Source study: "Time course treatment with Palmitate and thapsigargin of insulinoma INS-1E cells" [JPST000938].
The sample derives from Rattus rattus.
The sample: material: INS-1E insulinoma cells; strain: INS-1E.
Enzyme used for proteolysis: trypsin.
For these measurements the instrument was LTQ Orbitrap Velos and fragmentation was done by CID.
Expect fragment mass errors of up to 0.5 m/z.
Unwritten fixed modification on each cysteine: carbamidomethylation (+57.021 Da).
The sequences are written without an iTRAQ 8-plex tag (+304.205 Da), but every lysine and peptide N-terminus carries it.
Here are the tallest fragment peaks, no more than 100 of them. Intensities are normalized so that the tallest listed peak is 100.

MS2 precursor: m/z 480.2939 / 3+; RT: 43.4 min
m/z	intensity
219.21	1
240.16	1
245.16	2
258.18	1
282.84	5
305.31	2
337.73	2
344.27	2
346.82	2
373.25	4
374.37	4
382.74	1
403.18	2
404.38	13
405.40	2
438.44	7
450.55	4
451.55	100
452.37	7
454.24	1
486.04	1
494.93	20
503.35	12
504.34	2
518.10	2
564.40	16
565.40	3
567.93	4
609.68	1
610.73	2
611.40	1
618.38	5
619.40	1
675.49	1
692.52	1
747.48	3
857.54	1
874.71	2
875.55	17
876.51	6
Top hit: VVDEQLK
ID confidence: 85%
Other contenders: EQLAELK (10%)
More than one peptide fits the precursor and some of the fragments.
Modifications: only the fixed ones
Formula: C50[13C]14H111N15[15N]2O19
Calculated mass: 1437.8653 Da
Mass error: -3.7 ppm
Assigned peaks, taking the likeliest candidate:
451.55	y(1)
564.40	y(2)
282.84	y(2)^2+
404.38	b(1)
503.35	b(2)
618.38	b(3)
747.48	b(4)
875.55	b(5)
438.44	b(5)^2+
494.93	b(6)^2+
405.40	b(1) iso1
452.37	y(1) iso1
504.34	b(2) iso1
565.40	y(2) iso1
619.40	b(3) iso1
876.51	b(5) iso1